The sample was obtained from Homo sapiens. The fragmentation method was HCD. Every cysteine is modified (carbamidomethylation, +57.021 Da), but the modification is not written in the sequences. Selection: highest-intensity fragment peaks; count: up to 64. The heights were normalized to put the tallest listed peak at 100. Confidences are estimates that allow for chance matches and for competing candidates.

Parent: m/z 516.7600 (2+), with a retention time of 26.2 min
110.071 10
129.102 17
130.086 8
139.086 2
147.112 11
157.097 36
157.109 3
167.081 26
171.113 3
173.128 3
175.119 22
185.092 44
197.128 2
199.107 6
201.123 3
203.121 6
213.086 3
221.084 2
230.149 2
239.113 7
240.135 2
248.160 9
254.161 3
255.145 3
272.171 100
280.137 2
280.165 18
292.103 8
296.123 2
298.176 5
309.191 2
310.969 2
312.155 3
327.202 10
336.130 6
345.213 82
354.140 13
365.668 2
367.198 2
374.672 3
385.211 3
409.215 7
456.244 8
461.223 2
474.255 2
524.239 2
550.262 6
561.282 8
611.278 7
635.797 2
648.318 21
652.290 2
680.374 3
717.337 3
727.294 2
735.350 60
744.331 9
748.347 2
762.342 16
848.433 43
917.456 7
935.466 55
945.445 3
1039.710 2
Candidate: PSLSSSEPTK, probability 0.90
PTMs: none
Chemical formula: C43H73N11O18
Calculated monoisotopic mass: 1031.5135 Da
Mass error: -7.8 ppm
Source protein: CLOCK-interacting pacemaker (CIPC, Q9C0C6)
Residues: 195-204
Taxon: Homo sapiens
Order not shown by the fragments: none
Interpreted peaks: 129.102 y1-H2O+, 130.086 y1-NH3+, 147.112 y1+, 157.097 a2+, 167.081 b2-H2O+, 171.113 int(PT-CO), 173.128 int(SL-CO), 185.092 b2+, 199.107 int(PT), 201.123 int(SL), 230.149 y2-H2O+, 248.160 y2+, 280.165 b3-H2O+, 298.176 b3+, 327.202 y3-H2O+, 345.213 y3+, 367.198 b4-H2O+, 385.211 b4+, 456.244 y4-H2O+, 474.255 y4+, 561.282 y5+, 648.318 y6+, 717.337 y7-H2O+, 735.350 y7+, 848.433 y8+, 917.456 y9-H2O+, 935.466 y9+